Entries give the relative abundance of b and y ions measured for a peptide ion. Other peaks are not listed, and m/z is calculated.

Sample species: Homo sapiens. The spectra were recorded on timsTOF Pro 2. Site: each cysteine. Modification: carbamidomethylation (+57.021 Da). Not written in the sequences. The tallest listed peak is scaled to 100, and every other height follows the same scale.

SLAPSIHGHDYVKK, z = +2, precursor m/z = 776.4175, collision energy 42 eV
272.160  44 "b3"
275.208  28 "y2"
374.276  38 "y3"
537.340  36 "y4"
569.329  29 "b6"
652.366  100 "y5"
706.388  35 "b7"
789.425  45 "y6"
846.447  43 "y7"
900.469  22 "b9"
983.506  25 "y8"
1015.496  24 "b10"
1096.590  40 "y9"
1178.559  37 "b11"
1183.622  33 "y10"
1277.627  34 "b12"
1280.675  41 "y11"
1351.712  29 "y12"
1405.722  32 "b13"

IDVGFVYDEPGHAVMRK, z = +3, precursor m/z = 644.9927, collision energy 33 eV
229.118  37 "b2"
328.187  62 "b3"
385.208  30 "b4"
434.254  39 "y3"
448.250  56 "y8++"
512.771  59 "y9++"
532.277  54 "b5"
533.323  100 "y4"
570.285  57 "y10++"
631.345  52 "b6"
651.817  77 "y11++"
701.351  65 "y12++"
774.885  6 "y13++"
798.440  99 "y7"
803.396  45 "y14++"
852.930  48 "y15++"
895.493  50 "y8"
910.443  34 "y16++"
1024.536  42 "y9"
1139.563  45 "y10"
1302.626  54 "y11"

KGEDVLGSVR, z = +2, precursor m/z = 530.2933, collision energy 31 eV
274.187  12 "y2"
315.166  24 "b3"
361.219  48 "y3"
418.241  24 "y4"
430.193  17 "b4"
529.262  12 "b5"
531.325  100 "y5"
630.393  24 "y6"
642.346  23 "b6"
699.367  11 "b7"
745.420  22 "y7"
786.399  17 "b8"
874.463  33 "y8"
885.468  13 "b9"
931.484  90 "y9"

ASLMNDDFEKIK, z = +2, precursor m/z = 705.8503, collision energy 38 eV
260.197  53 "y2"
272.160  83 "b3"
388.292  29 "y3"
403.201  25 "b4"
517.244  44 "b5"
517.334  55 "y4"
632.271  64 "b6"
664.403  54 "y5"
747.298  48 "b7"
779.430  69 "y6"
894.366  7 "b8"
894.457  100 "y7"
1008.500  75 "y8"
1023.409  57 "b9"
1139.540  92 "y9"
1151.504  40 "b10"
1252.624  60 "y10"
1264.588  30 "b11"

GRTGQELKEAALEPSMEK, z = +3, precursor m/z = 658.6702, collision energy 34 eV
407.196  44 "y3"
500.258  100 "b5"
500.265  46 "b9++"
571.302  20 "b11++"
591.281  39 "y5"
616.813  47 "y11++"
627.844  34 "b12++"
629.300  40 "b6"
673.355  28 "y12++"
692.365  37 "b13++"
720.323  30 "y6"
737.877  31 "y13++"
742.384  37 "b7"
784.407  33 "b15++"
830.417  44 "y15++"
833.407  38 "y7"
870.479  28 "b8"
904.444  26 "y8"
914.449  26 "b17++"
975.482  54 "y9"
1070.559  30 "b10"
1104.524  36 "y10"
1345.703  33 "y12"

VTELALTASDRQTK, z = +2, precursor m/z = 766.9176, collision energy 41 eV
330.166  45 "b3"
443.250  15 "b4"
514.287  42 "b5"
532.320  77 "y4"
627.371  60 "b6"
647.347  73 "y5"
728.419  51 "b7"
734.379  50 "y6"
799.456  31 "b8"
805.416  73 "y7"
906.464  65 "y8"
1001.515  37 "b10"
1019.548  100 "y9"
1090.585  39 "y10"
1157.616  39 "b11"
1203.669  33 "y11"
1285.675  8 "b12"
1332.712  36 "y12"
1386.722  14 "b13"

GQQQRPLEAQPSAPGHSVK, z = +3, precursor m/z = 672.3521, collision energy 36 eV
186.087  3 "b2"
333.213  43 "y3"
440.238  100 "y9++"
442.204  19 "b4"
469.246  41 "b8++"
470.272  32 "y4"
504.267  3 "y10++"
504.765  44 "b9++"
568.794  32 "b10++"
598.306  29 "b5"
624.346  54 "y6"
695.358  30 "b6"
695.383  26 "y7"
709.375  26 "y14++"
782.416  22 "y8"
787.426  52 "y15++"
808.442  24 "b7"
851.455  28 "y16++"
879.468  78 "y9"
915.484  40 "y17++"
937.485  16 "b8"
1007.527  7 "y10"
1008.522  21 "b9"
1078.564  39 "y11"
1136.581  11 "b10"
1391.703  24 "b13"

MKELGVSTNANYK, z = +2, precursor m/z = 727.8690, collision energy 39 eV
389.185  70 "b3"
424.219  69 "y3"
495.256  100 "y4"
502.269  43 "b4"
609.299  72 "y5"
658.359  83 "b6"
710.347  58 "y6"
745.391  79 "b7"
797.379  93 "y7"
846.439  32 "b8"
896.447  98 "y8"
953.469  62 "y9"
960.482  60 "b9"
1031.519  28 "b10"
1066.553  50 "y10"
1145.562  47 "b11"
1195.595  46 "y11"
1323.690  31 "y12"

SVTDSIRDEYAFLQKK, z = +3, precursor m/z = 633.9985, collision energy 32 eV
275.208  18 "y2"
367.732  26 "y6++"
403.266  15 "y3"
490.214  5 "b5"
516.350  16 "y4"
619.288  14 "b11++"
663.419  8 "y5"
734.456  10 "y6"
749.407  18 "y12++"
806.920  28 "y13++"
857.444  100 "y14++"
897.519  19 "y7"
1003.469  18 "b9"
1026.562  9 "y8"
1141.589  10 "y9"
1237.570  18 "b11"

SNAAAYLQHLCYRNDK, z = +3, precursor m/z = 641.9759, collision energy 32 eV
202.082  68 "b2"
273.119  68 "b3"
532.284  26 "y4"
553.264  78 "y8++"
617.293  65 "y9++"
695.347  43 "y5"
755.367  71 "y11++"
790.886  82 "y12++"
819.400  100 "b8"
826.404  86 "y13++"
855.378  58 "y6"
861.923  56 "y14++"
918.944  64 "y15++"
956.458  42 "b9"
968.462  8 "y7"
1105.521  75 "y8"
1233.579  21 "y9"
1346.663  35 "y10"